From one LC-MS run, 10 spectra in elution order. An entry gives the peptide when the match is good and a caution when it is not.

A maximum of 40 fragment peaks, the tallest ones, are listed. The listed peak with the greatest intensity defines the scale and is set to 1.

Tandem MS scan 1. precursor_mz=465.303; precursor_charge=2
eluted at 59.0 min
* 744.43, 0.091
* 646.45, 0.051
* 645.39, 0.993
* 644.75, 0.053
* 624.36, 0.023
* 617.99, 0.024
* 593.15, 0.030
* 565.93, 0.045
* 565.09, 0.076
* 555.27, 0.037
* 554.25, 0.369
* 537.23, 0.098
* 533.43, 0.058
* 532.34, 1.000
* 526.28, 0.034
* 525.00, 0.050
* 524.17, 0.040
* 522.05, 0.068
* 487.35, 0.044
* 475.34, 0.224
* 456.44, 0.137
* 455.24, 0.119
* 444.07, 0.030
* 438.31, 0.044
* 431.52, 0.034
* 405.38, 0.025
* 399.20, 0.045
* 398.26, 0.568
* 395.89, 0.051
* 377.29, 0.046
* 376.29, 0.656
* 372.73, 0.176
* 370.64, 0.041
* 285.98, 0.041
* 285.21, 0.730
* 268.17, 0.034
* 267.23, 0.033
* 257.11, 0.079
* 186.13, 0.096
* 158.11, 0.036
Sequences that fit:
1) NAVLGVK(tmt), very high, 99%
Protein match: Acetyl-CoA synthetase (PAPYR_1269, A0ABQ8UX06) | Protein positions: 183-189 | Order taken from the database: N1-A2
Peak assignments: y3+ at 532.34 | y4+ at 645.39 | b3+ at 285.21 | y1+ at 376.29 | b4+ at 398.26 | b6+ at 554.25 | y2+ at 475.34 | y5++ at 372.73 | parent-H2O++ at 456.44 | b5+ at 455.24 | b6-NH3+ at 537.23 | b2+ at 186.13 | y5+ at 744.43 | a3+ at 257.11 | y3+ isotope at 533.43 | y4+ isotope at 646.45 | y1+ isotope at 377.29 | b4+ isotope at 399.20 | b5-NH3+ at 438.31 | b6+ isotope at 555.27 | a2+ at 158.11 | b3-NH3+ at 268.17 | a6+ at 526.28 | b3-H2O+ at 267.23

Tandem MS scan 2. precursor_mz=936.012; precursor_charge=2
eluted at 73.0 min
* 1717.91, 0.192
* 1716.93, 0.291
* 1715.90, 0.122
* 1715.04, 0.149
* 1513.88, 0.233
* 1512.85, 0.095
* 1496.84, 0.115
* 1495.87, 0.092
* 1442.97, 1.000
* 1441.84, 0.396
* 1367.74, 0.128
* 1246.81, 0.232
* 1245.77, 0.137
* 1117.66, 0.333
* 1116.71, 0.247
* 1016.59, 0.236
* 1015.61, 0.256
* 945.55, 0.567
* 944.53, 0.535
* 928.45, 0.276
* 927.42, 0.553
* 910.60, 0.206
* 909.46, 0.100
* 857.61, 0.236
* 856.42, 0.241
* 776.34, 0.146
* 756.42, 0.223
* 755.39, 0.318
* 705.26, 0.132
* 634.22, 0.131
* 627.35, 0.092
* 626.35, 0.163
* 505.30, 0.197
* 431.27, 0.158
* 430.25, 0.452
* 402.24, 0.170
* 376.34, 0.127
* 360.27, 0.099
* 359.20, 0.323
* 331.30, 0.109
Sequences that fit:
1) (tmt)-EAPVETAPAAAEQ(deam)K(tmt), very high, 98%
Protein match: Glycine-rich RNA binding protein (PAPYR_9071, A0ABQ8U990) | Protein positions: 532-545 | Order taken from the database: P3-V4, P8-A9
Peak assignments: y7+ at 944.53 | b2+ at 430.25 | y12+ at 1441.84 | b1+ at 359.20 | b5+ at 755.39 | y8+ at 1015.61 | y9+ at 1116.71 | b6+ at 856.42 | y2+ at 505.30 | a2+ at 402.24 | b4+ at 626.35 | b2+ isotope at 431.27 | y5+ at 776.34 | y10+ at 1245.77 | y4+ at 705.26 | y3+ at 634.22 | y1+ at 376.34 | a1+ at 331.30 | b7-H2O+ at 909.46 | b1+ isotope at 360.27 | y13+ at 1512.85 | b13+ or y13-NH3+ at 1495.87

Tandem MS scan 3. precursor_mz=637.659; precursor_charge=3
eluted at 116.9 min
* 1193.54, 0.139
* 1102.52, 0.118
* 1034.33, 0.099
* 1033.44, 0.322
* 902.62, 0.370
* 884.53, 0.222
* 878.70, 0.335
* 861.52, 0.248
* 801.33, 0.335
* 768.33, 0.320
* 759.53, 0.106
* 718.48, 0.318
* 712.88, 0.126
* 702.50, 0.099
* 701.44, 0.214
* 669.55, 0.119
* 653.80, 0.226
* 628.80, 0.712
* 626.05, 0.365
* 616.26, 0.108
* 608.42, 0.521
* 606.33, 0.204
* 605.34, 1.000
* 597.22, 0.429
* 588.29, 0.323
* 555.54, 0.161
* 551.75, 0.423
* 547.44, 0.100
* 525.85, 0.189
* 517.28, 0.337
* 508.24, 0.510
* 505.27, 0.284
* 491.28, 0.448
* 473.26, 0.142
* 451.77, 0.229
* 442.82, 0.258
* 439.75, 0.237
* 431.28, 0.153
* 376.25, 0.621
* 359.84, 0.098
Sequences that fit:
1) (tmt)-DDIDLTMC(cam)LNDK(tmt), very high, 99%
Protein match: Hect e3 ubiquitin (PAPYR_3196, A0ABQ8UT78) | Protein positions: 458-469 | Termini: one end was not made by the enzyme | Order taken from the database: D1-L5
Peak assignments: y3+ at 605.34 | y1+ at 376.25 | b7-H2O++ at 508.24 | y2+ at 491.28 | b8++ at 597.22 | b6+ at 902.62 | b7++ at 517.28 | b5+ at 801.33 | y5+ at 878.70 | b8-H2O++ or y3-NH3+ at 588.29 | b7+ at 1033.44 | b11++ at 768.33 | y4+ at 718.48 | y6++ at 505.27 | b6-H2O++ at 442.82 | y5-NH3+ at 861.52 | y5++ at 439.75 | b6++ at 451.77 | b9++ at 653.80 | b6-H2O+ at 884.53 | y4-NH3+ at 701.44 | y3+ isotope at 606.33 | y2-H2O+ at 473.26 | b8+ at 1193.54 | b11-H2O++ at 759.53 | y4-NH3+ isotope at 702.50 | b7+ isotope at 1034.33 | y4++ at 359.84

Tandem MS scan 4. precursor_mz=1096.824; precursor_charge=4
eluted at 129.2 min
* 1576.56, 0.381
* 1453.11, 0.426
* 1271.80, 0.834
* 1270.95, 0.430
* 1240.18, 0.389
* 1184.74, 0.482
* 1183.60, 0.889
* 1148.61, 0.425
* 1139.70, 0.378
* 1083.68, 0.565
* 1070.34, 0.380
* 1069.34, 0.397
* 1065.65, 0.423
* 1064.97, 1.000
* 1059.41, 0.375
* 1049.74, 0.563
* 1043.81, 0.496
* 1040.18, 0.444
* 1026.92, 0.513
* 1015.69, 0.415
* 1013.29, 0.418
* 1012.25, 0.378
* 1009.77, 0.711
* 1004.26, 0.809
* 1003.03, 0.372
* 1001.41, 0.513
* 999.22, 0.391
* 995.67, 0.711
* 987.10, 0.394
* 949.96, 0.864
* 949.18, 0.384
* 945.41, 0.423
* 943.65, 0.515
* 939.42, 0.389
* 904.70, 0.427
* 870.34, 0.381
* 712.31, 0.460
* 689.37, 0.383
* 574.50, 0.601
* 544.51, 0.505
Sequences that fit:
1) (tmt)-DGAAPAPSLGSTIIAHTIDAPDVDREQEQDPLLADPTK(tmt) selected as M+1, low, 55%
Peak assignments: y19++ at 1183.60 | b19++ or b9+ at 1009.77 | y3+ at 574.50 | y8+ at 1083.68 | b4+ at 544.51 | b6+ at 712.31 | b35+++ at 1270.95 | y4+ at 689.37

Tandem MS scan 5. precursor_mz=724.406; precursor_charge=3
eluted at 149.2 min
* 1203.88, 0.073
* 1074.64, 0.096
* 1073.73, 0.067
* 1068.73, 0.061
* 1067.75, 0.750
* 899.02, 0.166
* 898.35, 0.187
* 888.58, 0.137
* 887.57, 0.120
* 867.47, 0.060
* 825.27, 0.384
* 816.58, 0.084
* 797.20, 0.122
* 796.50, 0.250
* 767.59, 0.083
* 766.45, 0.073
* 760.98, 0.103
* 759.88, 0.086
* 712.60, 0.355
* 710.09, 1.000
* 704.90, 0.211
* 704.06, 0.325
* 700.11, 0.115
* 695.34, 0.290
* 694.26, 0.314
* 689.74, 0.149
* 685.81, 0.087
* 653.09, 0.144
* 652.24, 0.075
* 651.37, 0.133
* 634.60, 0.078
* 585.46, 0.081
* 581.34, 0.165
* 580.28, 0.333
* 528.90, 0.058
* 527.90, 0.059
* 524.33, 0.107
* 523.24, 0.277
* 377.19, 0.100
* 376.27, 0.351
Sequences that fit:
1) (tmt)-LFVGGIAWETTDAGFK(tmt) selected as M+1, very high, 99%
Protein match: RRM domain-containing protein (PAPYR_442, A0ABQ8V008) | Protein positions: 32-47 | Order taken from the database: L1-I6, E9-T10
Peak assignments: y1+ at 376.27 | y3+ at 580.28 | y2+ at 523.24 | b15++ at 898.35 | y3+ isotope at 581.34 | y4+ at 651.37 | b7+ at 887.57 | y2+ isotope at 524.33 | y1+ isotope at 377.19 | b6+ at 816.58 | y4+ isotope at 652.24 | y5+ at 766.45 | b8+ at 1073.73 | y6+ at 867.47

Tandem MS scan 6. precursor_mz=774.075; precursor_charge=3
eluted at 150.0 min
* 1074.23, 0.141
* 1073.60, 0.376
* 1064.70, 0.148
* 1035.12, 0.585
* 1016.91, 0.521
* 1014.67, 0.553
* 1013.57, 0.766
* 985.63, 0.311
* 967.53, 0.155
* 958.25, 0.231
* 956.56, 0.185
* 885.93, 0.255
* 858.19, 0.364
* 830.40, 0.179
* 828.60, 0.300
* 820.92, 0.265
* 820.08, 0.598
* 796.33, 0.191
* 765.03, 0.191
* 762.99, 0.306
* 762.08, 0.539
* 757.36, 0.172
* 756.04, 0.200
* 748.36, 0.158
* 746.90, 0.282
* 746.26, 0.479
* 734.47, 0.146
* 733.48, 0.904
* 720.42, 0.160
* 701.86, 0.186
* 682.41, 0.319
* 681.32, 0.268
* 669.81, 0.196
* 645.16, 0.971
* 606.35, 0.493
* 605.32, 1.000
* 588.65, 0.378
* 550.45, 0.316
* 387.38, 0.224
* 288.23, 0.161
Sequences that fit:
1) (tmt)-YLVPQDM(ox)TIGQFMYVIR selected as M+1, very high, 98%
Protein match: Autophagy-related protein (PAPYR_1230, A0ABQ8UZ53) | Protein positions: 54-70 | Order taken from the database: Y1-V3, P4-Q5, D6-I9, I16-R17
Peak assignments: b3+ at 605.32 | y8+ at 1013.57 | b12++ at 820.08 | y8+ isotope at 1014.67 | b15++ at 1016.91 | b3+ isotope at 606.35 | b11++ at 746.26 | b8-H2O++ at 588.65 | y14++ at 858.19 | b10++ at 682.41 | y4+ at 550.45 | y6+ at 828.60 | y5+ at 681.32 | b13++ at 885.93 | b14-H2O++ at 958.25 | y3+ at 387.38 | y7+ at 956.56 | b5+ at 830.40 | y2+ at 288.23

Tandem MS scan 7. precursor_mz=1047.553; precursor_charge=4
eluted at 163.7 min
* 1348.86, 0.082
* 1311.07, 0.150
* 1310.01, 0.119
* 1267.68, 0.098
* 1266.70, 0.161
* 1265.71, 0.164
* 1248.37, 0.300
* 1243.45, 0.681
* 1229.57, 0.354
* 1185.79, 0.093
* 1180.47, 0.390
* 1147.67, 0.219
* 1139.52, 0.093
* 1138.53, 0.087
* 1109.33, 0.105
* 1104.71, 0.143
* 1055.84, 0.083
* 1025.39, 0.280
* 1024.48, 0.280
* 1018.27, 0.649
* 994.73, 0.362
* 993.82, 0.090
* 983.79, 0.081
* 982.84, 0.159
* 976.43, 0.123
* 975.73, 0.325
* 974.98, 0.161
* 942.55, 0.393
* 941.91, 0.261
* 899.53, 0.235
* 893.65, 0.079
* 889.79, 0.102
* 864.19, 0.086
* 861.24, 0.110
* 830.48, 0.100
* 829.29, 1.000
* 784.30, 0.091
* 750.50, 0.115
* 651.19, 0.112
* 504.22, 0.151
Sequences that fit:
1) (tmt)-ARLIPSAIDFIETHGTGTSLGDPIEVGAIC(cam)NVFGGQSR selected as M+2, moderate, 80%
2) (tmt)-ARLIPSAIDFIETHGTGTSLGDPIEVGAIC(cam)N(deam)VFGGQSR selected as M+1, very low, 10%
Deamidation and a 13C precursor both add about 1 Da.
Protein match: Narbonolide/10-deoxymethynolide synthase PikA1 (PAPYR_8948, A0ABQ8U9J5) | Protein positions: 5496-5533
Peak assignments (best match): b13++ at 829.29 | y19++ at 994.73 | y9+ at 1024.48 | y12+ at 1265.71 | y12+ isotope at 1266.70 | y5+ at 504.22 | y7+ at 750.50 | y6+ at 651.19 | b18++ at 1055.84

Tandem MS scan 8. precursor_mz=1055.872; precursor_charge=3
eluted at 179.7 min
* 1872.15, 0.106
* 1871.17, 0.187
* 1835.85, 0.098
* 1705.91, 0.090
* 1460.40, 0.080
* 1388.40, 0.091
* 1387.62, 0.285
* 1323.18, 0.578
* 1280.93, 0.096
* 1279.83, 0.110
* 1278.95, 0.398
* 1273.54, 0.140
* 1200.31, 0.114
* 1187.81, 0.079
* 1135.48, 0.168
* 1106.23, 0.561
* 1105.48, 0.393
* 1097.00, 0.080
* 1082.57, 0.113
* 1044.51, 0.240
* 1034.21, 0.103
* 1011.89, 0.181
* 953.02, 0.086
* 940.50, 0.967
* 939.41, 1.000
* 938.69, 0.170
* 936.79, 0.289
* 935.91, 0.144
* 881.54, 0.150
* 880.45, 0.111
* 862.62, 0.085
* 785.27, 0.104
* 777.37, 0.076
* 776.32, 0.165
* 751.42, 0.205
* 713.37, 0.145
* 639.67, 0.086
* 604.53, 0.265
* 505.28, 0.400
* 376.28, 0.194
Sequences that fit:
1) (tmt)-NGDIFYPPEFAQDFPVAM(ox)EFVEK(tmt) selected as M+1, moderate, 65%
2) (tmt)-NGDIFYP(ox)PEFAQDFPVAMEFVEK(tmt) selected as M+1, very low, 10%
3) (tmt)-NGDIFYPP(ox)EFAQDFPVAMEFVEK(tmt) selected as M+1, very low, 10%
Same sequence; the site is what is uncertain.
Protein match: Clathrin heavy chain (PAPYR_10260, A0ABQ8U846) | Protein positions: 239-261
Peak assignments (best match): b6+ at 939.41 | y2+ at 505.28 | a8+ or y17-NH3++ at 1105.48 | y3+ at 604.53 | y4+ at 751.42 | y1+ at 376.28 | b5+ at 776.32 | b14++ at 935.91 | y5+ at 880.45 | b16++ at 1034.21 | b13++ at 862.62 | b5+ isotope at 777.37

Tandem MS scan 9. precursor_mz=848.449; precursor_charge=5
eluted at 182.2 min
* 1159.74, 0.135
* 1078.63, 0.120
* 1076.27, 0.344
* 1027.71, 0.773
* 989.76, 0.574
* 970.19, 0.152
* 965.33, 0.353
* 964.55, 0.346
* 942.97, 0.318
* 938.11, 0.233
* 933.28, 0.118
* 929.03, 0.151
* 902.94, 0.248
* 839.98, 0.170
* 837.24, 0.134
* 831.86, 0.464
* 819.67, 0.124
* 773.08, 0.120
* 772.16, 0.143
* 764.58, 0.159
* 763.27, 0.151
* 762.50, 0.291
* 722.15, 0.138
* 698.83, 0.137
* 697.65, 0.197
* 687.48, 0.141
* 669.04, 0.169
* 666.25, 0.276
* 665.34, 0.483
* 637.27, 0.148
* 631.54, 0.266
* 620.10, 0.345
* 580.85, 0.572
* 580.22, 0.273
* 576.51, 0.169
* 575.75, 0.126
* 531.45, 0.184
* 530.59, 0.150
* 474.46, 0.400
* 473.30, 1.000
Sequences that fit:
1) (tmt)-GFSVPFTLAEDMPASSALVC(cam)NAQATLGIPQGFVSAPK(tmt) selected as M+1, high, 90%
Protein match: Uncharacterized protein (PAPYR_8391, A0ABQ8UEX9) | Protein positions: 793-829 | Order taken from the database: G1-V4, P5-T7, A9-C20, N21-L26, G27-I28, P29-V33, S34-A35, P36-K37
Peak assignments: y2+ at 473.30 | y11++ at 665.34 | y2+ isotope at 474.46 | b7+ at 965.33 | y17++ at 964.55 | b4+ at 620.10 | y9++ at 580.22 | y4+ at 631.54 | y9+ at 1159.74 | b8+ at 1078.63

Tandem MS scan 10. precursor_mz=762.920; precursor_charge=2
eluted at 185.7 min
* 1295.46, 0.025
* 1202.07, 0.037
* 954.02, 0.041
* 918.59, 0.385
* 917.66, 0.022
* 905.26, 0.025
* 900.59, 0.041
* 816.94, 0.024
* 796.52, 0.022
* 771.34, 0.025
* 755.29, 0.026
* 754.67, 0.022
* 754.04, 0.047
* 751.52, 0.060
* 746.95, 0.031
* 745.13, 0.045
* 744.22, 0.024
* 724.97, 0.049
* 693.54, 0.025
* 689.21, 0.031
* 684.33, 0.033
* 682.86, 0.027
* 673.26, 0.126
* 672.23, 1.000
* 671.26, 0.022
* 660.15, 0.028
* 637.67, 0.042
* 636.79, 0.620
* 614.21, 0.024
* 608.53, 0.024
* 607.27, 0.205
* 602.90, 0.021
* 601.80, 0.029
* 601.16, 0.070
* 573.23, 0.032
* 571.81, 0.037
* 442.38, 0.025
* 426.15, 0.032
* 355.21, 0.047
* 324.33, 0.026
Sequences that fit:
1) (tmt)-LVELSFPWAAY, very high, 99%
Protein match: Separase (PAPYR_1249, A0ABQ8UWF0) | Protein positions: 1242-1252 | Termini: one end was not made by the enzyme | Order taken from the database: L1-V2, E3-L4, P7-W8, A9-Y11
Peak assignments: b6+ at 918.59 | y5+ at 607.27 | parent-H2O++ at 754.04 | b6-H2O+ at 900.59 | b4+ at 684.33 | y3+ at 324.33 | b2+ at 442.38 | b5+ at 771.34

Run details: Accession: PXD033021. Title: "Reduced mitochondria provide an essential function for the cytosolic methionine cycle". Organism of origin: Paratrimastix pyriformis. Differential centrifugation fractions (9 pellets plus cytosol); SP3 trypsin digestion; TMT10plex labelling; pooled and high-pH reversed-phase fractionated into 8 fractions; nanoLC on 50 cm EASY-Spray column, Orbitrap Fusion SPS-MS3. Sample conditions: material: cells; tmt channels: differential centrifugation subcellular fractions (LOPIT). The proteins underwent trypsin digestion. Acquired on Orbitrap Fusion with CID. MS2 resolution: low (0.5 m/z tolerance).